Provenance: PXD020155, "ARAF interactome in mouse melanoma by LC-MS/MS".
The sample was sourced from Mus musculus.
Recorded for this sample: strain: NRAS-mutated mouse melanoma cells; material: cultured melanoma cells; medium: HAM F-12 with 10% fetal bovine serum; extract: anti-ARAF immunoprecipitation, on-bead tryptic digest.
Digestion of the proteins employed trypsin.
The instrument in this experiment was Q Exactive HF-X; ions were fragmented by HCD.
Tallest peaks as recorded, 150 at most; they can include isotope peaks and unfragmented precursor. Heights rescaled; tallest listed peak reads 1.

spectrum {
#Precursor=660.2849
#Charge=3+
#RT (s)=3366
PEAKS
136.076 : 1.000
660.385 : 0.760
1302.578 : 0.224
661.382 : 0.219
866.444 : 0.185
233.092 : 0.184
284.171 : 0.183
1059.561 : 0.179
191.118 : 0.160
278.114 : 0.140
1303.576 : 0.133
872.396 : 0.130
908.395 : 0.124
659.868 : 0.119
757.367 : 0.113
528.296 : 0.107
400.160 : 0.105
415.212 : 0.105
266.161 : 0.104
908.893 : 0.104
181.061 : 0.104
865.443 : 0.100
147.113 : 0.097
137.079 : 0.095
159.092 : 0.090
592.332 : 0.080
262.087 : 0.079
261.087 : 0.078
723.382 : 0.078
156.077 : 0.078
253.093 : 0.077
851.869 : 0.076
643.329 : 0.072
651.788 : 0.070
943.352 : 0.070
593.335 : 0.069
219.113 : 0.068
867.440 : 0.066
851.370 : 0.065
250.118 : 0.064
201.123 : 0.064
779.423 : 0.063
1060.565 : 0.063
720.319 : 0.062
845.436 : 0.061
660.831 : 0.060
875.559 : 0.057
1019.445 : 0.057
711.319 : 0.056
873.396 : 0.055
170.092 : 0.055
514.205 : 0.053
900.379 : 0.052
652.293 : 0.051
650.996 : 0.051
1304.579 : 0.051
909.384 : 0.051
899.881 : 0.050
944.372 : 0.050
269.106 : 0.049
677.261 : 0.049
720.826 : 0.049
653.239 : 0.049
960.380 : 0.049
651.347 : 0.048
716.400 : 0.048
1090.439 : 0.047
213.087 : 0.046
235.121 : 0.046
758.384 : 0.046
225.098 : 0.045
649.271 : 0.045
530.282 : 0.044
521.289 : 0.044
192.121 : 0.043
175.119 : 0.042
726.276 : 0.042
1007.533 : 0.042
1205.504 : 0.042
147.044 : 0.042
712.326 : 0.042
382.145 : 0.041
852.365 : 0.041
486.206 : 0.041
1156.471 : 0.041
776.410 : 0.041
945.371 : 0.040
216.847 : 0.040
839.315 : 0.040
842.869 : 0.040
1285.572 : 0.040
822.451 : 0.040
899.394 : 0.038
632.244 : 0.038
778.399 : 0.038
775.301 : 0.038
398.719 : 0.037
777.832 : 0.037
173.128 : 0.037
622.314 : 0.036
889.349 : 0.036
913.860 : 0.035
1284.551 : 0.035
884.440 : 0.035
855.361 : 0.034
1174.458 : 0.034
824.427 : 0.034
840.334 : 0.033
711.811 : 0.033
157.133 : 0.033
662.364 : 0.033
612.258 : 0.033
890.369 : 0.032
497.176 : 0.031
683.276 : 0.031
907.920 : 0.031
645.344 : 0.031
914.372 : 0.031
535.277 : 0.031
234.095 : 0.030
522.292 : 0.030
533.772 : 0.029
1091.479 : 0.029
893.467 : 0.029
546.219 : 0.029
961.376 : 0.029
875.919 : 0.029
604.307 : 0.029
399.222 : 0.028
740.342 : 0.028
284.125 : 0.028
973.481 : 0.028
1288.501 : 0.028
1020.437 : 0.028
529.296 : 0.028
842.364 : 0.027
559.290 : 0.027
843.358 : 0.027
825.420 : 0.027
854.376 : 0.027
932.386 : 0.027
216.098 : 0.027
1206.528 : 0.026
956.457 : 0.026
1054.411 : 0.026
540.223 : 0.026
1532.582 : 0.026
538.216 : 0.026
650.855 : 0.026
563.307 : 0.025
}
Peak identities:
  147.113 y1 +K
  284.171 y2 +H
  415.212 y3 +M
  528.296 y4 +L
  643.329 y5 +D
  757.367 y6 +N
  872.396 y7 +D
  1019.445 y8 +F
  1205.504 y10 +DA
  1302.578 y11 +P
  651.788 y11(2+)
  720.319 y12(2+) +H
  777.832 y13(2+) +D
  851.370 y14(2+) +F
  908.395 y15(2+) +N
  278.114 b2 +YN
  677.261 b5 +FDH
  889.349 b7 +PD
  960.380 b8 +A
  726.276 b12(2+)
  266.161 y2-H2O
  740.342 y6-NH3
  854.376 y7-H2O
  855.361 y7-NH3
  1284.551 y11-H2O
  1285.572 y11-NH3
  711.319 y12-H2O(2+)
  711.811 y12-NH3(2+)
  842.364 y14-H2O(2+)
  842.869 y14-NH3(2+)
  899.394 y15-H2O(2+)
  899.881 y15-NH3(2+)
  261.087 b2-NH3
  943.352 b8-NH3
  1090.439 b9-NH3
  250.118 a2
  649.271 a5
  932.386 a8
  191.118 int AF-CO
  213.087 int PD
  219.113 int AF
  225.098 int DH-CO
  235.121 int HP
  253.093 int DH
  269.106 int MH
  284.125 int PDA
  400.160 int FDH
  514.205 int NFDH
  546.219 int PDAFD
  136.076 immonium Y
  137.079 immonium Y+i
  192.121 int AF-CO+i
  529.296 y4+i
  652.293 y11(2+)+i
  720.826 y12(2+)+i
  851.869 y14(2+)+i
  852.365 y14(2+)+2i
  873.396 y7+i
  900.379 y15-NH3(2+)+i
  908.893 y15(2+)+i
  961.376 b8+i
  1303.576 y11+i
  1304.579 y11+2i
Best hit: YNFDHPDAFDNDLMHK
How sure: 99%
Modifications: none
Calculated monoisotopic mass: 1977.8316 Da
Organism: Mus musculus
Measured neutral mass: 1977.833 Da